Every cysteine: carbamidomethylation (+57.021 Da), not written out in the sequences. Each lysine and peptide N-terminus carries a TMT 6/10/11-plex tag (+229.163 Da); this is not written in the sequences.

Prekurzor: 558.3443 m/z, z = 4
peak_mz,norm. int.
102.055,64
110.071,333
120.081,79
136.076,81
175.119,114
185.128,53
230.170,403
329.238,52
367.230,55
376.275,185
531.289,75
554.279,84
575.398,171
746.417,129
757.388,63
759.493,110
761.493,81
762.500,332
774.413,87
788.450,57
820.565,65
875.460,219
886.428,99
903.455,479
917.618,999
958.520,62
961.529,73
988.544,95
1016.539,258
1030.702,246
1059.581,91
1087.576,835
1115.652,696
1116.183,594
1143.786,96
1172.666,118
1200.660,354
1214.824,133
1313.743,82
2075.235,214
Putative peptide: RVCEEIAIIPSKK 99%
Elemental formula: C91[13C]12H179N22[15N]3O26S
Bonds covered: 8 of 12
From protein: Small ribosomal subunit protein eS17 (RPS17, P08708)
Residues: 33-45
Observed mass: 2229.348 Da
Annotation:
376.275	y1 +K
820.565	y3 +SK
917.618	y4 +P
1030.702	y5 +I
1143.786	y6 +I
1214.824	y7 +A
774.413	b4
903.455	b5 +E
1016.539	b6 +I
1087.576	b7 +A
1200.660	b8 +I
1313.743	b9 +I
757.388	b4-NH3
886.428	b5-NH3
746.417	a4
875.460	a5
988.544	a6
1059.581	a7
1172.666	a8
185.128	int IA
102.055	immonium E
230.170	whole tag

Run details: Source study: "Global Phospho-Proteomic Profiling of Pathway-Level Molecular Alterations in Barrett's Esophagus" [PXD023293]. Origin (species): Homo sapiens. Recorded for this sample: material: esophageal biopsy; multiplexed: Barrett's esophagus, paired adjacent normal and non-Barrett's control biopsies. Digestion was done with trypsin. Data acquired on Q Exactive HF-X. Where isotope peaks gave a fragment's charge, it was converted to its singly charged m/z.